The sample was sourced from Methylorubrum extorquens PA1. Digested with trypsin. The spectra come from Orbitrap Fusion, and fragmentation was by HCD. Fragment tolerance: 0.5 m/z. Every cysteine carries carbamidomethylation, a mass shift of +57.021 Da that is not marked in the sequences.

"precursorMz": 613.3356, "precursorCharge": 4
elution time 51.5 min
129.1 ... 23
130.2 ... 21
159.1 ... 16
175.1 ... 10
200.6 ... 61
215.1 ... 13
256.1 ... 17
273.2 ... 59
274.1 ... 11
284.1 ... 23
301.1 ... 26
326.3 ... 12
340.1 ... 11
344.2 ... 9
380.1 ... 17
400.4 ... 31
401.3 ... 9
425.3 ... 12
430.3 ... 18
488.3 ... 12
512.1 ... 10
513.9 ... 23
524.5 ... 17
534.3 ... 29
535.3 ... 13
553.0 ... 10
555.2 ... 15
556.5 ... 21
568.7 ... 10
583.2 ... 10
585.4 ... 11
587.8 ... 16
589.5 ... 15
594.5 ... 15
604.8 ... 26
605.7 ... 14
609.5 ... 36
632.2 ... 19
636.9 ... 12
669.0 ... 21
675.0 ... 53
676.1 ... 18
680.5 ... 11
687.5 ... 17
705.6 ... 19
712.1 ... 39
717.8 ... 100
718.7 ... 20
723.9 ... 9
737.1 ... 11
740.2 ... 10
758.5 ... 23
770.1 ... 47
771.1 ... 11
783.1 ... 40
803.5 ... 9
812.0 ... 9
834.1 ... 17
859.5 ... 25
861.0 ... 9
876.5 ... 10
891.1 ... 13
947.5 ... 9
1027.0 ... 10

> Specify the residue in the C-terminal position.
Arginine, i.e. R.

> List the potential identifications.
NWQELIKPNKLQVTAGDDPKR - 99%

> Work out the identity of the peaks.
175.1 [y1] | 400.4 [y3] | 200.6 [y3^2+] | 687.5 [y6] | 758.5 [y7] | 859.5 [y8] | 430.3 [y8^2+] | 770.1 [y14^2+] | 834.1 [y15^2+] | 947.5 [y17^2+] | 675.0 [y18^3+] | 717.8 [y19^3+] | 301.1 [b2] | 284.1 [b2-NH3] | 273.2 [a2] | 159.1 [imm(W)]

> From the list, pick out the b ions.
b2.

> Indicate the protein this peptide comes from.
DNA-directed RNA polymerase subunit alpha (rpoA, B7L0S5), residues 6 to 26.

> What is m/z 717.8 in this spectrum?
What appears at m/z 717.8 is y19^3+, namely the last 19 residues (QELIKPNKLQVTAGDDPKR), charge 3+.